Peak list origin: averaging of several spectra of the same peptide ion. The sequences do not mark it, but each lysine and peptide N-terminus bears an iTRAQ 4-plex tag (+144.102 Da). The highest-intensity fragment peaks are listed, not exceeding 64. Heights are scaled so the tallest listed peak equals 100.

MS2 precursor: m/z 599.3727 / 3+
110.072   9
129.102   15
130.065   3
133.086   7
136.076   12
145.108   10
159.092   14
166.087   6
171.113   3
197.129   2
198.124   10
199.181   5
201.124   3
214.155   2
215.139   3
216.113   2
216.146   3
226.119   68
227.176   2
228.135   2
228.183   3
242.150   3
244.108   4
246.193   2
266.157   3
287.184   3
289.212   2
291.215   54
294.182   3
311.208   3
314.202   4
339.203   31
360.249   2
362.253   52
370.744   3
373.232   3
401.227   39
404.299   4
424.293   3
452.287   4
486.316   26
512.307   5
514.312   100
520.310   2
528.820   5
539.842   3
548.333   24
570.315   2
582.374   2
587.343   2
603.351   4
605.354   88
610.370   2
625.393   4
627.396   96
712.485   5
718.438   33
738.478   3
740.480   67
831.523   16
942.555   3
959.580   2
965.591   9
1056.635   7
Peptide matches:
1. AANLLLPQLIGWAK | confident
Elemental formula: C80[13C]6H142N20[15N]2O19
Backbone bonds with an ion: 13 of 13
Order not shown by the fragments: none
Peak identities:
291.215 y1
362.253 y2
548.333 y3
605.354 y4
718.438 y5
831.523 y6
959.580 y7
1056.635 y8
528.820 y8²⁺
216.146 b1
287.184 b2
401.227 b3
514.312 b4
627.396 b5
740.480 b6
965.591 b8
266.157 y3-NH3²⁺
587.343 y4-H2O
942.555 y7-NH3
520.310 y8-NH3²⁺
610.370 b5-NH3
373.232 a3
486.316 a4
712.485 a6
171.113 int IG
198.124 int PQ-CO
199.181 int LL-CO
214.155 int QL-CO
216.113 int GW-CO
226.119 int PQ
227.176 int LL
228.135 int NL
242.150 int QL
244.108 int GW
339.203 int LPQ
452.287 int LLPQ
159.092 immonium W
145.108 tag ion

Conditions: Organism(s): Plasmodium falciparum. Fragmented by HCD.